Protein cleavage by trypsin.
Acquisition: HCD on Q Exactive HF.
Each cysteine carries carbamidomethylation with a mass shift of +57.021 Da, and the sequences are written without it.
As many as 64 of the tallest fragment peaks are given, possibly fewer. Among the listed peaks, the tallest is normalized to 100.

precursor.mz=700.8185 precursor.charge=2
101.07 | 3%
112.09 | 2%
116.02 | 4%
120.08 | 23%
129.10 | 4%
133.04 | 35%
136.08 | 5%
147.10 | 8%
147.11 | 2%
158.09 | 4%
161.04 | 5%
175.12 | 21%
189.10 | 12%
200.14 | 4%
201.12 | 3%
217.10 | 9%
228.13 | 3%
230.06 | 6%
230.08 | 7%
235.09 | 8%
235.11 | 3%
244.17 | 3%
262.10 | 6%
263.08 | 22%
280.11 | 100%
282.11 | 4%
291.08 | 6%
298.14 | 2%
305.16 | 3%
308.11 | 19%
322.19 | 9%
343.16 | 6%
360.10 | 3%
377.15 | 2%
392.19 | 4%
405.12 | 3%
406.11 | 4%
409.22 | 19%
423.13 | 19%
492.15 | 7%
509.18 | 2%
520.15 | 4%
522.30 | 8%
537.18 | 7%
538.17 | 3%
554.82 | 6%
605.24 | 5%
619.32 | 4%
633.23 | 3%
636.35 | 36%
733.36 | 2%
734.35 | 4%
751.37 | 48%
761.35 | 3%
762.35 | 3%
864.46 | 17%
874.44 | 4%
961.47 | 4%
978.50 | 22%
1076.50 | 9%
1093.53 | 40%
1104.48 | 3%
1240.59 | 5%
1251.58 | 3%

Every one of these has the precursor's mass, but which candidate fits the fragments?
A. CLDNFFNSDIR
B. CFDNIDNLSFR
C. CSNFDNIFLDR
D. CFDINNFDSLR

CFDNIDNLSFR, option B. Totals of matched b and y ions: 3 for A, 13 for B, 3 for C and 7 for D.

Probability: 99%
Peaks accounted for: 280.11 [a2]; 751.37 [y6]; 1093.53 [y9]; 636.35 [y5]; 133.04 [a1]; 120.08 [Imm-F]; 978.50 [y8]; 175.12 [y1]; 409.22 [y3]; 423.13 [b3]; 308.11 [b2]; 864.46 [y7]; 217.10 [SF-H2O internal]; 322.19 [y2]; 1076.50 [y9-NH3]; 522.30 [y4]; 230.08 [DN internal]; 537.18 [b4]; 343.16 [DNI internal]; 1240.59 [y10]; 619.32 [y5-NH3]; 392.19 [y3-NH3]; 520.15 [b4-NH3]; 734.35 [y6-NH3]; 961.47 [y8-NH3]; 200.14 [NI-CO internal]; 158.09 [y1-NH3]; 228.13 [NI internal]; 405.12 [b3-H2O]; 633.23 [b5-NH3]; 305.16 [y2-NH3]; 201.12 [LS internal]; 235.11 [SF internal]; 509.18 [a4]; 377.15 [FDN internal]; 733.36 [y6-H2O]; 112.09 [Imm-R-NH3]